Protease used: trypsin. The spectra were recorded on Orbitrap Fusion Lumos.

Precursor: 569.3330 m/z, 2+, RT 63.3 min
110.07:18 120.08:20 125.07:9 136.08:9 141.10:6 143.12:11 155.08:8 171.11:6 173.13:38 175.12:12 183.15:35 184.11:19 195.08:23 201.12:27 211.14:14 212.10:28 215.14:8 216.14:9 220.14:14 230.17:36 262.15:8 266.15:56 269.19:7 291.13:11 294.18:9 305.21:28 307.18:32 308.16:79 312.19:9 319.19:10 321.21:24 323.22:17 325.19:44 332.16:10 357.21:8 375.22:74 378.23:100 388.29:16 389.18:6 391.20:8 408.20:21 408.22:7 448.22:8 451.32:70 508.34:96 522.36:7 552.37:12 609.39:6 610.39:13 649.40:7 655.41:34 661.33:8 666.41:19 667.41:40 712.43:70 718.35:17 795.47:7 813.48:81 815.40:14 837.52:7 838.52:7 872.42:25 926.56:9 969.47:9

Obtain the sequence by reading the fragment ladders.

Neutral mass 1136.651 Da (precursor m/z 569.3330, 2+).

y ions: C-terminus first, starting mass water plus a proton (19.018):
y1 451.32: +432.30 = K(+304.21)
y2 508.34: +57.02 = G
y3 655.41: +147.07 = F
y4 712.43: +57.02 = G
y5 813.48: +101.05 = T
y6 926.56: +113.08 = L/I
Difference between MH+ and the last y ion: 211.10 = a gap (could be N + P, in either order)

Here is the b series, read from the N-terminus and starting from a proton (1.007):
b2 212.10: +211.09 = a gap (could be N + P, in either order)
b3 325.19: +113.09 = L/I

Sequence with mass gaps: <211.09>LTGFGK[+304.2071]. I and L are not distinguished.

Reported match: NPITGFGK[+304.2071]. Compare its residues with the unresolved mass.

The gap of 211.09 is NP, calculated 211.096.
Calculated mass 1136.651 Da; observed 1136.651 Da.

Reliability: 0.99
Peak labels: imm. F at 120.08, int PI-CO at 183.15, a_2 at 184.11, b_2-NH3 at 195.08, int PI at 211.14, b_2 at 212.10, int IT at 215.14, int PIT-H2O at 294.18, intact tag at 305.21, b_3-H2O at 307.18, b_3-NH3 at 308.16, int PIT at 312.19, b_3 at 325.19, b_4-H2O at 408.22, y_1 at 451.32, y_2 at 508.34, y_3 at 655.41, y_4 at 712.43, y_5-H2O at 795.47, y_5 at 813.48, y_6 at 926.56